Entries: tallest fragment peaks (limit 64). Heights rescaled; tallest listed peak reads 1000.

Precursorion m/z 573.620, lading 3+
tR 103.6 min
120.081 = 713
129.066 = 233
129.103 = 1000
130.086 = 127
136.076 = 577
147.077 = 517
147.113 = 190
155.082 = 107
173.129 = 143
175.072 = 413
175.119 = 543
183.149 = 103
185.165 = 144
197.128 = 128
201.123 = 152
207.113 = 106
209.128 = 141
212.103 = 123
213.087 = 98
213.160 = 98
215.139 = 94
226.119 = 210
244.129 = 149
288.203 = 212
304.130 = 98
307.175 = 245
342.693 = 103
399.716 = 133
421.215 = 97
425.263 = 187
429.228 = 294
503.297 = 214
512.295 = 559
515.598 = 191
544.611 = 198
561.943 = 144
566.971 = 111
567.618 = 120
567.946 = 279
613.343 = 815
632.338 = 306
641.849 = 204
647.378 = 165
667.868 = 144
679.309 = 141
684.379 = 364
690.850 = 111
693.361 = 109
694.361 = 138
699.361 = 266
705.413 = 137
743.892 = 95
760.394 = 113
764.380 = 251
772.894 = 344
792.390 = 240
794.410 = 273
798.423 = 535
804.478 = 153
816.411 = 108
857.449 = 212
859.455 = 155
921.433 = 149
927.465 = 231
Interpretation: SSFDKNLENATSHLR (99%)
Chemical formula: C72H115N23O26; Explained intensity: 56%; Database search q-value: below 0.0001; Protein: Hepatocyte growth factor-regulated tyrosine kinase substrate (Hrs, Q960X8); Species: Drosophila melanogaster; Observed mass: 1717.838 Da
What each peak is:
120.081 = 713 <imm F>
129.066 = 233 <unassigned>
129.103 = 1000 <unassigned>
130.086 = 127 <unassigned>
136.076 = 577 <unassigned>
147.077 = 517 <a2+>
147.113 = 190 <unassigned>
155.082 = 107 <unassigned>
173.129 = 143 <unassigned>
175.072 = 413 <b2+>
175.119 = 543 <y1+>
183.149 = 103 <unassigned>
185.165 = 144 <unassigned>
197.128 = 128 <unassigned>
201.123 = 152 <unassigned>
207.113 = 106 <unassigned>
209.128 = 141 <unassigned>
212.103 = 123 <unassigned>
213.087 = 98 <unassigned>
213.160 = 98 <unassigned>
215.139 = 94 <unassigned>
226.119 = 210 <unassigned>
244.129 = 149 <int(DK)>
288.203 = 212 <y2+>
304.130 = 98 <b3-H2O+>
307.175 = 245 <y5++>
342.693 = 103 <y6++>
399.716 = 133 <y7++>
421.215 = 97 <unassigned>
425.263 = 187 <y3+>
429.228 = 294 <unassigned>
503.297 = 214 <unassigned>
512.295 = 559 <y4+>
515.598 = 191 <y13+++>
544.611 = 198 <y14+++>
561.943 = 144 <unassigned>
566.971 = 111 <unassigned>
567.618 = 120 <precursor-H2O+++>
567.946 = 279 <precursor-NH3+++>
613.343 = 815 <y5+>
632.338 = 306 <unassigned>
641.849 = 204 <y11++>
647.378 = 165 <unassigned>
667.868 = 144 <unassigned>
679.309 = 141 <b6+>
684.379 = 364 <y6+>
690.850 = 111 <y12-NH3++>
693.361 = 109 <unassigned>
694.361 = 138 <unassigned>
699.361 = 266 <y12++>
705.413 = 137 <unassigned>
743.892 = 95 <unassigned>
760.394 = 113 <unassigned>
764.380 = 251 <y13-NH3++>
772.894 = 344 <y13++>
792.390 = 240 <b7+>
794.410 = 273 <unassigned>
798.423 = 535 <y7+>
804.478 = 153 <unassigned>
816.411 = 108 <y14++>
857.449 = 212 <unassigned>
859.455 = 155 <unassigned>
921.433 = 149 <b8+>
927.465 = 231 <y8+>

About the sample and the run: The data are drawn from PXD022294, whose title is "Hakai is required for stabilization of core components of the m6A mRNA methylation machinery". Biological source: Drosophila melanogaster. Experimental condition: strain: S2R+; material: cells; genotype: control knockdown (lacZ dsRNA). Digestion of the proteins employed trypsin. Note that the data were acquired on Q Exactive Plus with HCD fragmentation.